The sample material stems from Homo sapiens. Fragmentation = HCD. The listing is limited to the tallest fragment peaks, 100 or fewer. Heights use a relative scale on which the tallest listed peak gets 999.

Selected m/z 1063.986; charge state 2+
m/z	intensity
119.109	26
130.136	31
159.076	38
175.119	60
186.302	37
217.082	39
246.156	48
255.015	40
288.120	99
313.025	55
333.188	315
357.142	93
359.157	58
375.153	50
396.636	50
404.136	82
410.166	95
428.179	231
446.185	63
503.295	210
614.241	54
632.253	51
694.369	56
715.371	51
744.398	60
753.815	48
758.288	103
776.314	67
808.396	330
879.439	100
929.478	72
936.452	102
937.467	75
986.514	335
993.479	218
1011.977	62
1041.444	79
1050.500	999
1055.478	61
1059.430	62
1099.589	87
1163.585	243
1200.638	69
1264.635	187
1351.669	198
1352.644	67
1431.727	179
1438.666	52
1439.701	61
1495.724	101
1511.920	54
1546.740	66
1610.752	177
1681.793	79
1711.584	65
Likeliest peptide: SASEAADGSSTLGGGAGTM(+15.99)GLSAR (0.99)
Modified residues: oxidation on M19
Molecular formula: C82H139N27O37S
Theoretical neutral mass: 2125.9546 Da
Share of listed intensity explained: 77%
Measured neutral mass: 2125.957 Da
Residues the ladder does not order: S1-A2, S3-E4, G8-S9, G17-M19, G20-L21
Ion assignments: 1050.500 y12 | 808.396 y8 | 333.188 y3 | 1163.585 y13 | 428.179 b5-H2O | 993.479 y11 | 503.295 y5 | 1351.669 y15 | 1264.635 y14 | 1431.727 y17-CH4SO | 1610.752 y18 | 758.288 b9-H2O | 936.452 y10 | 1495.724 y17 | 879.439 y9 | 288.120 int. ASE | 357.142 b4-H2O | 1099.589 y13-CH4SO | 1681.793 y19 | 929.478 y11-CH4SO | 1200.638 y14-CH4SO | 776.314 b9 | 1546.740 y18-CH4SO | 446.185 b5 | 1055.478 p-NH3²⁺ | 175.119 y1 | 744.398 y8-CH4SO | 359.157 int. ASEA | 614.241 b7-H2O | 632.253 b7 | 375.153 b4 | 246.156 y2 | 217.082 int. SE | 159.076 b2